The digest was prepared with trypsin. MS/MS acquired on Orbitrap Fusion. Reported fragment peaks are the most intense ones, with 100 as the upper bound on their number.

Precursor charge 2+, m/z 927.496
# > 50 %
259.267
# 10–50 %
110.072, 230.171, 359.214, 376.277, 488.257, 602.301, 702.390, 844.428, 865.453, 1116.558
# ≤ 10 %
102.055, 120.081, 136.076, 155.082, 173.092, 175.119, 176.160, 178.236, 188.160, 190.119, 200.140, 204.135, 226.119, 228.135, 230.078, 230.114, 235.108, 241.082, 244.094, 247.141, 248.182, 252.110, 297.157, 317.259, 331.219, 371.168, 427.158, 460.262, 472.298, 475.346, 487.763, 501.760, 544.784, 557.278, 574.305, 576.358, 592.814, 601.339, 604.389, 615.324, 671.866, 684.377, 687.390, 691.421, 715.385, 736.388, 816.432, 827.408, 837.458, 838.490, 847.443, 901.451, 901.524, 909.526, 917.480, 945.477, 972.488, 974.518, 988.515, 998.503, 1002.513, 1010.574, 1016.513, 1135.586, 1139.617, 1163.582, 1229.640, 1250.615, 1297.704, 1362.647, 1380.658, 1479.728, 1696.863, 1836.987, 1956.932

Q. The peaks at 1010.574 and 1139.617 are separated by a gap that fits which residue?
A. For a gap of 129.043, the match is glutamate (E), with residue mass 129.043.

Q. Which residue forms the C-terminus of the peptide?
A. K, lysine.

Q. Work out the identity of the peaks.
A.
- 376.277: y1
- 475.346: y2
- 604.389: y3
- 691.421: y4
- 838.490: y5
- 909.526: y6
- 1010.574: y7
- 1139.617: y8
- 359.214: b1
- 488.257: b2
- 602.301: b3
- 715.385: b4
- 844.428: b5
- 945.477: b6
- 1016.513: b7
- 1163.582: b8
- 1250.615: b9
- 827.408: b5-17
- 998.503: b7-18
- 331.219: a1
- 460.262: a2
- 574.305: a3
- 687.390: a4
- 816.432: a5
- 917.480: a6
- 988.515: a7
- 1135.586: a8
- 102.055: immonium E
- 120.081: immonium F
- 230.171: tag ion

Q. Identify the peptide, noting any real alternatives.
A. (+229.16)-EENLETAFSEVK(+229.16) (very high)

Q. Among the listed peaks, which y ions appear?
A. y1, y2, y3, y4, y5, y6, y7 and y8.

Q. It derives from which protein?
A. 1-phosphofructokinase (fruK, O31714), residues 73 to 84.

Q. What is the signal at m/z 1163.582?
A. Peak m/z 1163.582 -> b8: the first 8 residues (EENLETAF), charge 1+.